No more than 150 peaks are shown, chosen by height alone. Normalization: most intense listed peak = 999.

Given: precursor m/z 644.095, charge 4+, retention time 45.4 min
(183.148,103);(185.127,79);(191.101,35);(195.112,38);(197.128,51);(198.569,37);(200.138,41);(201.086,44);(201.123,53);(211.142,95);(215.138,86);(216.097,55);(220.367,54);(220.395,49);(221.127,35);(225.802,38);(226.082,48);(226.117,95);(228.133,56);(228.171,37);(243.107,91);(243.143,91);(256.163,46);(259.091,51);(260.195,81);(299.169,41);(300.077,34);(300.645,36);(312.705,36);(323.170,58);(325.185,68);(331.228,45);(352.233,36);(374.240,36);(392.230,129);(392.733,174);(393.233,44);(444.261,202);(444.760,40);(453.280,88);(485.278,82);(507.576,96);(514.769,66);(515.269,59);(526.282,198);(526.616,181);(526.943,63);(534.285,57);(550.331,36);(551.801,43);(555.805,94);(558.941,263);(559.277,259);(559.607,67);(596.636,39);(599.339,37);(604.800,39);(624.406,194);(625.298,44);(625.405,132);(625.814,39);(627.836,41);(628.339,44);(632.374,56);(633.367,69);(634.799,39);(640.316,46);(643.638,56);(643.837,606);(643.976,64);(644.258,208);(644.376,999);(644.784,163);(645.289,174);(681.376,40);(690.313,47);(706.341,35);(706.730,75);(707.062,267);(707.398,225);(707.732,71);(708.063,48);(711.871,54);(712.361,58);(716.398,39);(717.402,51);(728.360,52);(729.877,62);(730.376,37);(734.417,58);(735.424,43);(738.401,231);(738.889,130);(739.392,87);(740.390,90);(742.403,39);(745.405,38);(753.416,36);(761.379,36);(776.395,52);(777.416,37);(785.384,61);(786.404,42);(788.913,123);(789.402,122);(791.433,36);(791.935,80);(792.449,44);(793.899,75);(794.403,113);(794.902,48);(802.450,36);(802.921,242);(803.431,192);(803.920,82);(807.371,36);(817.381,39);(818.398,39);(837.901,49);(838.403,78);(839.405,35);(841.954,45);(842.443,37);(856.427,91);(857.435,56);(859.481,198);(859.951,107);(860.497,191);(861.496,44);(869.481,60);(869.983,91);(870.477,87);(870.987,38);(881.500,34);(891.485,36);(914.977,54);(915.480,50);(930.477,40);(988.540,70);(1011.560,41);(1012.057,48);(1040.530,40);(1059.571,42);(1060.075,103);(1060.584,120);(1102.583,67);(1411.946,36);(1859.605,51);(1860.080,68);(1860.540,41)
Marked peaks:
- y2, 260.195
- y3, 374.240
- y6, 753.416
- y11++, 681.376
- y12++, 738.401
- y13++, 802.921
- y14++, 859.481
- b2, 228.171
- b5, 599.339
- b7, 856.427
- y12-NH3++, 729.877
- y13-NH3++, 794.403
- y15-NH3++, 914.977
- b2-NH3, 211.142
- b4-NH3, 453.280
- b14-NH3++, 838.403
- y12-NH3++ 13C, 730.376
- y13-NH3++ 13C, 794.902
- b7 13C, 857.435
- y15-NH3++ 13C, 915.480
Sequences that fit:
* VKELEEQLENETLHKEIHNLK 0.90
Modified residues: none
Chemical formula: C112H185N31O38
Intensity explained: 13%
Bond coverage: 9 of 20
Species: Homo sapiens
Observed mass: 2572.351 Da
Residues whose order the peaks leave open: V1-K2, E3-E5, E6-Q7, E11-K15, E16-H18, L20-K21

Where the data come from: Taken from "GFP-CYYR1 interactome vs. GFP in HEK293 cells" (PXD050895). Sample origin: Homo sapiens. Sample conditions: strain: HEK293; material: cell lysate; extract: GFP-Trap affinity pull-down. Cleaved with trypsin. Run on Q Exactive HF-X, fragmented with HCD.